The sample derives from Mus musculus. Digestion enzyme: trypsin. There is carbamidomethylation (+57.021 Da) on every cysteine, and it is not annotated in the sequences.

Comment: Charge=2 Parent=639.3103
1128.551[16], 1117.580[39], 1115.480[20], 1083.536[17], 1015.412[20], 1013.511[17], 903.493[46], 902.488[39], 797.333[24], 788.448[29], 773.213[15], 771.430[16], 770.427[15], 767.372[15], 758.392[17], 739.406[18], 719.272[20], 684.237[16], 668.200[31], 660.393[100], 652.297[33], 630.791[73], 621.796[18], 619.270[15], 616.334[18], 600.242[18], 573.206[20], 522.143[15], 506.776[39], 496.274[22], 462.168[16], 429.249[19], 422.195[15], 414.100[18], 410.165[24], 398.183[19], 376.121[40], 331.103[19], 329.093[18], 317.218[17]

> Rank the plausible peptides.
1. CSQNQTLEAVK [99%]

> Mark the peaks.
{"y3": 317.22, "y6": 660.39, "y7": 788.45, "y8": 902.49, "y10": 1117.58, "b3": 376.12, "b6": 719.27, "y7-H2O": 770.43, "y7-NH3": 771.43, "y9-NH3": 1013.51, "y9-H2O^2": 506.78, "b9-NH3": 1015.41, "parent-NH3^2": 630.79}

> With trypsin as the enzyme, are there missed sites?
No.